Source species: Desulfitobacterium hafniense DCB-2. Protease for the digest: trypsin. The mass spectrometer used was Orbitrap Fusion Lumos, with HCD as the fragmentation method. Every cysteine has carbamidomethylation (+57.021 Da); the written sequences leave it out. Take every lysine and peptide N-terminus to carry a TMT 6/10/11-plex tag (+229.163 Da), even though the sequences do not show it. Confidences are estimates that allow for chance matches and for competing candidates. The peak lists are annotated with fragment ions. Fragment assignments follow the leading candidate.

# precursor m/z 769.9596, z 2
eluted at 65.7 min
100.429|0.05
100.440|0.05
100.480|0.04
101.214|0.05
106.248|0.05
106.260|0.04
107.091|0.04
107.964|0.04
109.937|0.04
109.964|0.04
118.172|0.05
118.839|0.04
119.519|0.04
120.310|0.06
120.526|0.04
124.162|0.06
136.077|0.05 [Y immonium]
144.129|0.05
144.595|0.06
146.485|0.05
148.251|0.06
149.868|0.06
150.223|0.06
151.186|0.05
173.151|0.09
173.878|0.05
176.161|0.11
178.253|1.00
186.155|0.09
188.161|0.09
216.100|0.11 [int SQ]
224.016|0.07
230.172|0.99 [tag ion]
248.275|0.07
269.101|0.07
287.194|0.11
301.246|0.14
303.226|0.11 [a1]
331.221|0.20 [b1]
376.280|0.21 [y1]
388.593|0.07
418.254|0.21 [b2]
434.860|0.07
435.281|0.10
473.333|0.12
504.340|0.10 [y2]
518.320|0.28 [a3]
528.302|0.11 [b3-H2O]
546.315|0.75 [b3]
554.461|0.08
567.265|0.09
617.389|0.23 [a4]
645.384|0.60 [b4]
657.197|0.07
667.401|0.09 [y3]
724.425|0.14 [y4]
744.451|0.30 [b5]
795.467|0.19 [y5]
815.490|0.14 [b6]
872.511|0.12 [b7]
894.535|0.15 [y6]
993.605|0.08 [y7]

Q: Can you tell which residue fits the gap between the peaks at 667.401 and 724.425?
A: With a residue mass of 57.021, glycine (G) matches the gap of 57.024.

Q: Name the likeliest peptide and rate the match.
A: TSQVVAGYQK (prob. 0.99)

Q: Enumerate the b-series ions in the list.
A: b1, b2, b3, b4, b5, b6 and b7.

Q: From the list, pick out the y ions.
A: y1, y2, y3, y4, y5, y6 and y7.

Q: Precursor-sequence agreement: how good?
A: The error is +11.5 ppm relative to the theoretical m/z of 769.9508.